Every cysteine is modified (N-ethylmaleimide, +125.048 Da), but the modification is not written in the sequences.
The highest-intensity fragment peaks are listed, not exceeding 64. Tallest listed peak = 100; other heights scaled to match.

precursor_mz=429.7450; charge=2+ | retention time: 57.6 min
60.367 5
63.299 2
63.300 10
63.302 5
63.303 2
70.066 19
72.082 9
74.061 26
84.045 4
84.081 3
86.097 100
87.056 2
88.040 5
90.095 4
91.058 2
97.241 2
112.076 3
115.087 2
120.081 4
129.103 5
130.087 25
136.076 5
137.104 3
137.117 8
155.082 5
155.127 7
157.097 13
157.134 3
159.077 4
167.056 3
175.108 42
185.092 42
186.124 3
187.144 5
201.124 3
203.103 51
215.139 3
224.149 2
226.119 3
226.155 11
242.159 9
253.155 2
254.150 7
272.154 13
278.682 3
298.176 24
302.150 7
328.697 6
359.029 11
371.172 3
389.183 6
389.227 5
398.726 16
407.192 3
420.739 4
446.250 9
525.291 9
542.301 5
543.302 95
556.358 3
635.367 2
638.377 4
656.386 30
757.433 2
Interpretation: TTLPGFSK[Label:13C(6)15N(2)] (confidence 99%)
Mods: a heavy SILAC label on K8
Monoisotopic mass: 857.4738 Da
Backbone bonds with an ion: 7 of 7
Protein: Sorting nexin 6, isoform B (Snx6, M9NDI3)
Residues: 96-103
Protein's organism: Drosophila melanogaster
Precursor neutral mass: 857.475 Da
Residues whose order the peaks leave open: none
Peak annotations:
60.367 5 unknown
63.299 2 unknown
63.300 10 unknown
63.302 5 unknown
63.303 2 unknown
70.066 19 imm. P
72.082 9 unknown
74.061 26 a1
84.045 4 unknown
84.081 3 unknown
86.097 100 imm. L/I
87.056 2 unknown
88.040 5 unknown
90.095 4 unknown
91.058 2 unknown
97.241 2 unknown
112.076 3 unknown
115.087 2 unknown
120.081 4 imm. F
129.103 5 unknown
130.087 25 unknown
136.076 5 unknown
137.104 3 unknown
137.117 8 y1-H2O
155.082 5 int. PG
155.127 7 y1
157.097 13 unknown
157.134 3 unknown
159.077 4 unknown
167.056 3 unknown
175.108 42 a2
185.092 42 b2-H2O
186.124 3 unknown
187.144 5 int. TL-CO
201.124 3 unknown
203.103 51 b2
215.139 3 int. TL
224.149 2 y2-H2O
226.119 3 unknown
226.155 11 unknown
242.159 9 y2
253.155 2 unknown
254.150 7 unknown
272.154 13 y5²⁺
278.682 3 unknown
298.176 24 b3-H2O
302.150 7 int. PGF
328.697 6 y6²⁺
359.029 11 unknown
371.172 3 unknown
389.183 6 int. PGFS
389.227 5 y3
398.726 16 unknown
407.192 3 unknown
420.739 4 prec-H2O²⁺
446.250 9 y4
525.291 9 y5-H2O
542.301 5 unknown
543.302 95 y5
556.358 3 unknown
635.367 2 unknown
638.377 4 y6-H2O
656.386 30 y6
757.433 2 y7

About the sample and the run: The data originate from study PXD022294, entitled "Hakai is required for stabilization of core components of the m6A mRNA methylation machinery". Organism of origin: Drosophila melanogaster. Enzyme: trypsin. The measurements used Q Exactive Plus as the mass spectrometer and HCD for fragmentation.